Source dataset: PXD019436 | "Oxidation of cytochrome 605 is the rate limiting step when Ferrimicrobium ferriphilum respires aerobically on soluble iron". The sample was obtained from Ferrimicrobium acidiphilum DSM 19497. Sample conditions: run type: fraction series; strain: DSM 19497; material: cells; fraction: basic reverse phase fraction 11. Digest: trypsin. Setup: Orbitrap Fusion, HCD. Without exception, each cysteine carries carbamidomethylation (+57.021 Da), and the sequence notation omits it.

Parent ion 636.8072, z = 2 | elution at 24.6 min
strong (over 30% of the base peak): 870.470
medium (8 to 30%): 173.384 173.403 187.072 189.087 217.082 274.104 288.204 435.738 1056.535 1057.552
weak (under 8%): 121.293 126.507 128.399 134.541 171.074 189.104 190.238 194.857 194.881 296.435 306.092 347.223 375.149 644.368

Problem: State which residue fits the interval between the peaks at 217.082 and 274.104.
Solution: Delta = 57.022; match: glycine (G) (residue mass 57.021).

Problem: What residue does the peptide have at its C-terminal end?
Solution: R, that is, arginine.

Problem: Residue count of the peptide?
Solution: 11 amino acid residues.

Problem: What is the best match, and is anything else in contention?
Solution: SEGEPEQIDLR
ID confidence: secure, 99%

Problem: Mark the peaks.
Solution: internal-EG = 187.07; a2+ = 189.09; b2+ = 217.08; b3+ = 274.10; y2+ = 288.20; y7++ = 435.74; y5+ = 644.37; y7+ = 870.47; y9+ = 1056.54

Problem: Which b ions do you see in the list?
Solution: b2 and b3.

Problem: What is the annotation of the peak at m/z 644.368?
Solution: Peak m/z 644.368 -> y5+: the last 5 residues (QIDLR), charge 1+.

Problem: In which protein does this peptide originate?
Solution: Zinc-dependent sulfurtransferase SufU (sufU, A0A0D8FY45), residues 103 to 113.

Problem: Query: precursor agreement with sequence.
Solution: Calculated m/z: 636.8070; error: +0.4 ppm.